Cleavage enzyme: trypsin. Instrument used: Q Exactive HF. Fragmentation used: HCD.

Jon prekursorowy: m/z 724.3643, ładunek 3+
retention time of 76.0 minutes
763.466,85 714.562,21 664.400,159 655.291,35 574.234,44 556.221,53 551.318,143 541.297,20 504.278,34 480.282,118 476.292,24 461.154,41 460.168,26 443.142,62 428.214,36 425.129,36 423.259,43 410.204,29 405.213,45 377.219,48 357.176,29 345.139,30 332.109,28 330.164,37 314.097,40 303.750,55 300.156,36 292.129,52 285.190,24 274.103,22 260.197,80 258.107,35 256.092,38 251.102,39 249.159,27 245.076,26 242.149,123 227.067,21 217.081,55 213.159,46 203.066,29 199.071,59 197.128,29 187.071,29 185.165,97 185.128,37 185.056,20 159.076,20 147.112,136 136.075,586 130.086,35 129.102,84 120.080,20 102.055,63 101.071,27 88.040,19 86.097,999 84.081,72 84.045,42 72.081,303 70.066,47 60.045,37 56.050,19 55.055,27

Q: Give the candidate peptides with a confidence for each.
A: EDSELVDSAADYLVIAGYIK
Assignment confidence: 0.99

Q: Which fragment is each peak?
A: 86.097 [immonium L/I]; 136.075 [immonium Y]; 72.081 [immonium V]; 664.400 [y6]; 551.318 [y5]; 147.112 [y1]; 242.149 [internal IAG]; 480.282 [y4]; 185.165 [internal LV-28]; 763.466 [y7]; 129.102 [y1-18]; 260.197 [y2]; 84.081 [immonium K-17]; 102.055 [a1]; 443.142 [b4-18]; 217.081 [a2]; 556.221 [b5-18]; 292.129 [internal AGY]; 213.159 [internal LV]; 405.213 [internal IAGY]; 574.234 [b5]; 423.259 [y3]; 84.045 [immonium E-18]; 461.154 [b4]; 314.097 [b3-18]; 256.092 [internal DSA-18]; 185.128 [internal IA]; 330.164 [internal SEL]; 60.045 [immonium S]; 130.086 [y1-17]; 655.291 [b6-18]; 258.107 [internal AAD]; 345.139 [internal DSAA]; 203.066 [internal DS]; 187.071 [internal AD]; 332.109 [b3]; 245.076 [b2]; 274.103 [internal DSA]; 227.067 [b2-18]; 159.076 [internal SA]; 185.056 [internal DS-18]; 88.040 [immonium D]

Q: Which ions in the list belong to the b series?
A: b2, b3, b4 and b5.

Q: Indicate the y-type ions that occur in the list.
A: y1, y2, y3, y4, y5, y6 and y7.

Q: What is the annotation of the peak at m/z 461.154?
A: The signal at m/z 461.154 is annotated b4: the first 4 residues (EDSE), charge 1+.